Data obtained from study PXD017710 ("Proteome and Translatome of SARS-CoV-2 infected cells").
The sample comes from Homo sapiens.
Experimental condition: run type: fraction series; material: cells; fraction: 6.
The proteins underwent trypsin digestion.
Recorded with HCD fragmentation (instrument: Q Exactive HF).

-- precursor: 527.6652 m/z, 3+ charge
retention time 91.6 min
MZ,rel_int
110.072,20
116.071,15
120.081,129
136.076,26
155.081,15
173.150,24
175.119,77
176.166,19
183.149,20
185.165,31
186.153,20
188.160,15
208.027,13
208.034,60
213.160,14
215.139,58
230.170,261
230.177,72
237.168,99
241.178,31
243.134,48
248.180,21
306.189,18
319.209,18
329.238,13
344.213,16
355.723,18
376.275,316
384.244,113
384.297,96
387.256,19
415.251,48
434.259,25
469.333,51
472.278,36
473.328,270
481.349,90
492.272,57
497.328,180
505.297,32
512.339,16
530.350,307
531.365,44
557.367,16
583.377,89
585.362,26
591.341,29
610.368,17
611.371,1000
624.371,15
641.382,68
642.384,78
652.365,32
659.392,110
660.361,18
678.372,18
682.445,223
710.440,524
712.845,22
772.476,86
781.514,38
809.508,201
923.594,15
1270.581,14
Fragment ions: 155.081 (GP internal), 185.165 (VL-CO internal), 213.160 (VL internal), 215.139 (LE-CO internal), 230.170 (whole tag), 237.168 (y2^2), 243.134 (LE internal), 376.275 (y1), 384.244 (b2), 469.333 (a3), 473.328 (y2), 497.328 (b3), 512.339 (y3-H2O), 530.350 (y3), 583.377 (a4), 611.371 (b4), 641.382 (y4-H2O), 659.392 (y4), 682.445 (a5), 710.440 (b5), 772.476 (y5), 781.514 (a6), 809.508 (b6)
ID: (tmt)-PGLNVVLEGPK(tmt)
How sure: very strong
Modifications: a TMT 6/10/11-plex tag on the N-terminus and a TMT 6/10/11-plex tag on K11
Formula: C67[13C]8H127N15[15N]2O19
Mass error: +2.2 ppm
Matched intensity: 75%
Bonds covered: 9 of 10
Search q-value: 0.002
Measured neutral mass: 1579.974 Da